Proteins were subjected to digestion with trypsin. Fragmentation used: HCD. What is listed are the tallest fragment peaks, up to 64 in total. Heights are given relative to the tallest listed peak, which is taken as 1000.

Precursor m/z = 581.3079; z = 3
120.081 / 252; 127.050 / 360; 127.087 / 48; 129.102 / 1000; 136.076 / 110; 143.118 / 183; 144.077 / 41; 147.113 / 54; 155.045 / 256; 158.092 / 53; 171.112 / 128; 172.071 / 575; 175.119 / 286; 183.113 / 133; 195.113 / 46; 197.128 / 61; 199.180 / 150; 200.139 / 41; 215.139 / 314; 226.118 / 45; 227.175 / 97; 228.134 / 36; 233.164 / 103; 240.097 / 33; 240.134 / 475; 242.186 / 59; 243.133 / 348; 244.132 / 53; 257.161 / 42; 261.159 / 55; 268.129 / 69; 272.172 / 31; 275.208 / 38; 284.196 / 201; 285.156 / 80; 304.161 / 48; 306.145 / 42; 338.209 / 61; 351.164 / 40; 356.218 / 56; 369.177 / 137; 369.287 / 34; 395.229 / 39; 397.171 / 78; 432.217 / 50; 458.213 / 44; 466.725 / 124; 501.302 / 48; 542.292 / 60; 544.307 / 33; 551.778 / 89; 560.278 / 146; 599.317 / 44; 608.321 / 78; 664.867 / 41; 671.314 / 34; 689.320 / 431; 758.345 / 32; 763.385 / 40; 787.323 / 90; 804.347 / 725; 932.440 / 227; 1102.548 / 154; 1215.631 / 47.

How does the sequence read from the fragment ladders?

The 3+ precursor ion, m/z 581.3079, has neutral mass 1740.902 Da.

Series: y; read from: C-terminus; start: water plus a proton (19.018):
y1 175.119: +156.101 = R
y2 304.161: +129.042 = E
y3 432.217: +128.056 = Q
y4 560.278: +128.061 = Q
y5 689.320: +129.042 = E
y6 804.347: +115.027 = tentatively D
y7 932.440: +128.093 = K
y9 1102.548: +170.108 = a gap that could be A + V, or G + L/I
y10 1215.631: +113.083 = L/I
From the last y ion to the whole peptide (MH+): 526.28 = an unresolved gap

b ladder (N-terminus first), start = proton (1.007):
b2 172.071: +171.064 = a gap that could be G + N
b3 285.156: +113.085 = L/I

Between the cleavages of b 285.156 and y 1215.631, by the precursor mass: 242.13 = a gap that could be E + L/I, or K + N

That gives (171.064 Da)L(242.13 Da)L(170.108 Da)K(115.027 Da)EQQER; these steps do not settle the rest. Leu and Ile weigh the same, so both are written L.

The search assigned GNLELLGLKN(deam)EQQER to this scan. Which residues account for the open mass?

GN weighs 171.064, for the gap of 171.064.
EL weighs 242.127, for the gap of 242.13.
GL weighs 170.106, for the gap of 170.108.
N(deam) weighs 115.027, for the gap of 115.027.
Peptide mass: 1740.901 Da (calculated).

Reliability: 99%
Fragment annotation: {"y1+": 175.119, "y2+": 304.161, "y3+": 432.217, "y4+": 560.278, "y5+": 689.320, "y6+": 804.347, "y7+": 932.440, "y7++": 466.725, "y9+": 1102.548, "y9++": 551.778, "y10+": 1215.631, "y10++": 608.321, "y11++": 664.867, "b2+": 172.071, "b3+": 285.156, "y1-NH3+": 158.092, "y5-H2O+": 671.314, "y6-NH3+": 787.323, "y7-NH3++": 458.213, "y10-H2O++": 599.317, "b2-NH3+": 155.045, "b3-NH3+": 268.129, "b4-NH3+": 397.171, "a2+": 144.077, "a3+": 257.161, "internal LG-CO": 143.118, "internal LG": 171.112, "internal LL-CO": 199.180, "internal NL-CO": 200.139, "internal LE-CO": 215.139, "internal LL": 227.175, "internal NL": 228.134, "internal LK": 242.186, "internal LE": 243.133, "internal LLG": 284.196, "internal LEL-H2O": 338.209, "internal LEL": 356.218}